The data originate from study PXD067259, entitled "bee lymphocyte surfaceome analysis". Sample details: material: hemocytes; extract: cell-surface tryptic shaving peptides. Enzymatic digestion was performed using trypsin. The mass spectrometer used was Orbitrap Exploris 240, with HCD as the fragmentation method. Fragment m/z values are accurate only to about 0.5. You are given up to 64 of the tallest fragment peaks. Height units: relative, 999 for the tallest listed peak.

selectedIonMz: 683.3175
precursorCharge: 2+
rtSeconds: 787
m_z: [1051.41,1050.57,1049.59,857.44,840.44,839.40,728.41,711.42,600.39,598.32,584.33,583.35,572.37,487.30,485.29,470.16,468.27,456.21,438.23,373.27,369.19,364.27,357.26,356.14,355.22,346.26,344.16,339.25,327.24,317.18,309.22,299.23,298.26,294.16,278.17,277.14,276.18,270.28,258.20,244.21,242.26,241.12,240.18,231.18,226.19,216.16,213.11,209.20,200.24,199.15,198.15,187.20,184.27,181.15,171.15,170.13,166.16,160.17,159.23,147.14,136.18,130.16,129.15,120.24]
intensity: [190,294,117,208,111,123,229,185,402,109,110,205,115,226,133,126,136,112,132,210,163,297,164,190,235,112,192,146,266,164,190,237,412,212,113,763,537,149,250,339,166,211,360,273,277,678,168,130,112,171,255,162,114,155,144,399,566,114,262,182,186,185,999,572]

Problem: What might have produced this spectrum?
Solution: DKENLQEQSQF (firm, 99%)

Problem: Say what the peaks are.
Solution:
166.16: y1 +F
294.16: y2 +Q
244.21: b2 +DK
373.27: b3 +E
487.30: b4 +N
600.39: b5 +L
728.41: b6 +Q
857.44: b7 +E
276.18: y2-H2O
277.14: y2-NH3
226.19: b2-H2O
355.22: b3-H2O
470.16: b4-NH3
583.35: b5-NH3
711.42: b6-NH3
839.40: b7-H2O
216.16: a2
572.37: a5
120.24: Imm-F

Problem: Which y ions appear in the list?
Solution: y1 and y2.